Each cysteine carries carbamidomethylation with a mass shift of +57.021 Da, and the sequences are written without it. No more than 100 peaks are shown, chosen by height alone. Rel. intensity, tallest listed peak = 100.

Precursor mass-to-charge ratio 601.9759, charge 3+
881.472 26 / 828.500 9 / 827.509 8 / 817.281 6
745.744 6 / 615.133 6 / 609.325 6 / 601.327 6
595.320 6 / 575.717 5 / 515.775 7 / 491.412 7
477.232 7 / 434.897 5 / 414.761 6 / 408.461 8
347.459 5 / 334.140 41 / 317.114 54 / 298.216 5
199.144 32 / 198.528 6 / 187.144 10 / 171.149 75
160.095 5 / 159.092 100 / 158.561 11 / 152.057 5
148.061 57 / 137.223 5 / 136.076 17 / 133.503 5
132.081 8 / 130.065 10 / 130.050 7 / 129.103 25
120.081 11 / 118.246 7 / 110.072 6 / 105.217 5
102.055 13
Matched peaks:
| m/z | ion |
|---|---|
| 102.055 | imm(E) |
| 130.050 | y1-H2O |
| 136.076 | imm(Y) |
| 148.061 | y1 |
| 159.092 | imm(W) |
| 160.095 | imm(W) isotope |
| 171.149 | a2 |
| 199.144 | b2 |
| 334.140 | y2 |
| 477.232 | b4 |
| 609.325 | int. PPATIE |
Suggested sequence: VVYDISGKPPATIEWE
Reliability: 90%
PTMs: none
Molecular formula: C84H126N18O26
Calculated mass: 1802.9091 Da
Precursor error: -1.8 ppm
From protein: GMP synthase [glutamine-hydrolyzing] (guaA, P64295)
Species: Escherichia coli
Order taken from the database: Y3-D4, I5-E14

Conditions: Species sampled: Escherichia coli. Conditions of this sample: strain: chi1488 (minicell-producing); material: minicells (cell poles); extract: anti-GFP pull-down of MS2-GFP-bound RNA, on-bead tryptic digest. Digestion was done with trypsin. Spectra from Q Exactive Plus. The peak lists were processed by MaxQuant, which moves fragments of known charge to their 1+ m/z.